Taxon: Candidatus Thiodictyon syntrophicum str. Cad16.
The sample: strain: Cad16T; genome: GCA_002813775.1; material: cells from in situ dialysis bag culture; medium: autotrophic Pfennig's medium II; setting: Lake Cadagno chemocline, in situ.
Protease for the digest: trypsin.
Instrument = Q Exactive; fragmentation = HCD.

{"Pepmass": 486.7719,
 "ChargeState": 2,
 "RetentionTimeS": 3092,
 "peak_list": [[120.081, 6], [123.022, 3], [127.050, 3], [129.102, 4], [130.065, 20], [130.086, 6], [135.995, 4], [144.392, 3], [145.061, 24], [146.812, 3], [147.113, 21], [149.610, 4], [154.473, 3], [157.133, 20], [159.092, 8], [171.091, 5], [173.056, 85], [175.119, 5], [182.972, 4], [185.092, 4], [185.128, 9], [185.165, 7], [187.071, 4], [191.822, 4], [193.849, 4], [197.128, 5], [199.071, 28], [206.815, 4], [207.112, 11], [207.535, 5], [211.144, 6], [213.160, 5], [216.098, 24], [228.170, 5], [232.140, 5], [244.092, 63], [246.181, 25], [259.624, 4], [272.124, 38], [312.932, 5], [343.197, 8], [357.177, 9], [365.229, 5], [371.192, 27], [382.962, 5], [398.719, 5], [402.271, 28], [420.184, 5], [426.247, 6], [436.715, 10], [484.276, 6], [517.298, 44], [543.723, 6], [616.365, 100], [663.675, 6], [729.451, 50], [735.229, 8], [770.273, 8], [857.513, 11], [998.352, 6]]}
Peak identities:
147.113,y1
246.181,y2
402.271,y4
517.298,y5
616.365,y6
729.451,y7
365.229,y7++
857.513,y9
173.056,b2
244.092,b3
357.177,b4
129.102,y1-H2O
130.086,y1-NH3
228.170,y2-H2O
145.061,a2
216.098,a3
157.133,internal AL-CO
185.128,internal AL
185.165,internal LV-CO
213.160,internal LV
272.124,internal VDG
371.192,internal VDGV
Likeliest peptide: DGALVDGVVK
Estimated confidence: very high, 99%
Other contenders: n/a
Modified residues: none
Error: +0.5 ppm
Cleavages seen: 8 of 9
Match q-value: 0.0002
Protein: Cation/acetate symporter ActP (actP, A0A2K8UFN5)
Protein's organism: Candidatus Thiodictyon
Neutral mass: 971.529 Da
Residues whose order the peaks leave open: G7-V8